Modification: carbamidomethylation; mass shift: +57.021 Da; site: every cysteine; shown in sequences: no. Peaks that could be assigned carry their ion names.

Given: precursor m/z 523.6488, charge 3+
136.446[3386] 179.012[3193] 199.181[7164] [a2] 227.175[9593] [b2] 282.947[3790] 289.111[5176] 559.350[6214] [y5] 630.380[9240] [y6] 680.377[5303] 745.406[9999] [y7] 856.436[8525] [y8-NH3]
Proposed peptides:
1. ILLLTAAQDAAEVLK, 0.90
PTMs: none; Chemical formula: C71H125N17O22; Explained intensity: 71%; Backbone bonds with an ion: 4 of 14; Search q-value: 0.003; Protein match: Torsin-1A-interacting protein 1 (Tor1aip1, Q921T2); Protein positions: 421-435; Species: Mus musculus; Observed mass: 1567.925 Da; Specificity: one end was not made by the enzyme

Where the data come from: Origin (species): Mus musculus. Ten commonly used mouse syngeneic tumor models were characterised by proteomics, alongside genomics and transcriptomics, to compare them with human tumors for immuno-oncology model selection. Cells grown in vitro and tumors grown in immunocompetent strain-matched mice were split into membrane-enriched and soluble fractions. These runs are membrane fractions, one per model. Conditions of this sample: strain: 4T1; tumor type: breast cancer; extract: membrane-enriched fraction. The proteins had been digested by trypsin. Acquisition details: instrument Q Exactive, fragmentation HCD.